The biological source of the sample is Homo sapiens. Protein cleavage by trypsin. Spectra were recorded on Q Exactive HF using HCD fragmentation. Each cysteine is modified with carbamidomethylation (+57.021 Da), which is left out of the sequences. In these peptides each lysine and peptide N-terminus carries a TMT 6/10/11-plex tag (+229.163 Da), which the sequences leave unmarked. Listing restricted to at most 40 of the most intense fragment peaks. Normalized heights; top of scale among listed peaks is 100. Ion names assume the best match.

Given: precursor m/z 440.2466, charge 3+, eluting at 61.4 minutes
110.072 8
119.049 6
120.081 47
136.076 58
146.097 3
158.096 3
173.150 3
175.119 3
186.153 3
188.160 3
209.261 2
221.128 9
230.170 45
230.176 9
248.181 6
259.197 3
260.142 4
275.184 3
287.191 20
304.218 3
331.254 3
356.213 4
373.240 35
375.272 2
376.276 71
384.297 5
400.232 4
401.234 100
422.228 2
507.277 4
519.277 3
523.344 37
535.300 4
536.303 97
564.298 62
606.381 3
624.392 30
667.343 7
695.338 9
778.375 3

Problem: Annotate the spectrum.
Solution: {"376.276": "y1", "523.344": "y2", "624.392": "y3", "287.191": "b1", "401.234": "b2", "564.298": "b3", "695.338": "b4", "606.381": "y3-H2O", "778.375": "b5-H2O", "259.197": "a1", "373.240": "a2", "536.303": "a3", "667.343": "a4", "120.081": "F immonium", "136.076": "Y immonium", "230.170": "tag ion"}

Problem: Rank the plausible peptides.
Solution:
1. GNYMTFK - confident

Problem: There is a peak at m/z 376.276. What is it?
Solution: Peak at m/z 376.276, assigned y1: the last residue (K), charge 1+.

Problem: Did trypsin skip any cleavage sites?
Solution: None present.